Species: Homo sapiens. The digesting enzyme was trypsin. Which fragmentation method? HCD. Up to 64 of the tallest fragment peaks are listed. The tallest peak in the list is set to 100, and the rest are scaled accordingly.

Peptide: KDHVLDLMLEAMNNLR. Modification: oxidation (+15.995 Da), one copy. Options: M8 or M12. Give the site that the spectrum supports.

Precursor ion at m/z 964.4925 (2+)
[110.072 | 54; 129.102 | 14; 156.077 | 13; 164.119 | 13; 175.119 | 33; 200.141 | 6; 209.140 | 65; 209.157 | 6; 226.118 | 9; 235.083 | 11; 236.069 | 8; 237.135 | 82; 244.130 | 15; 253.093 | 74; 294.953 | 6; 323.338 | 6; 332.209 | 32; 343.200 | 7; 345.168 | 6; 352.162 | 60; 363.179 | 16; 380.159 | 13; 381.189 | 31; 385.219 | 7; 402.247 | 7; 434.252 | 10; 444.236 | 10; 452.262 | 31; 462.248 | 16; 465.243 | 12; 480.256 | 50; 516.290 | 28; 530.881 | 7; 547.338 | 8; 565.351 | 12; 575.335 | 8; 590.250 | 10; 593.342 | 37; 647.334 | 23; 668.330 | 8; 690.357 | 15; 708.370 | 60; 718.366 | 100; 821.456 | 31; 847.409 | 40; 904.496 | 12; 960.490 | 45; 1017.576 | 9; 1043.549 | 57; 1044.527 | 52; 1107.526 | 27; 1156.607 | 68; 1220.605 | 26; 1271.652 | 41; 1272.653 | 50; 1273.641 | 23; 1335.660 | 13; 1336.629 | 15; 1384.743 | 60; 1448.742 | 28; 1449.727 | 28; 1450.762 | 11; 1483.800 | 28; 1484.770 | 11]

Placement on M8 fits y6 at 718.366, y7 at 847.409 and y8 at 960.490; placement on M12 does not. Answer: M8 (KDHVLDLM(+15.99)LEAMNNLR).

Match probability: 99%
What each peak is: y1 175.119, y3 402.247, y4 516.290, y5 647.334, y6 718.366, y7 847.409, y8 960.490, y9 1107.526, y10 1220.605, y11 1335.660, y11^2+ 668.330, y12 1448.742, b2 244.130, b3 381.189, b4 480.256, b5 593.342, b6 708.370, b7 821.456, y3-NH3 385.219, y11-CH4SO 1271.652, y13-CH4SO 1483.800, b2-H2O 226.118, b3-H2O 363.179, b4-H2O 462.248, b5-H2O 575.335, b6-H2O 690.357, b8-CH4SO 904.496, b9-CH4SO 1017.576, a4 452.262, a5 565.351, int. HV-CO 209.140, int. HV 237.135, int. DH 253.093, int. DHV 352.162, int. DHVL 465.243, imm H 110.072, y11-CH4SO M+1 1272.653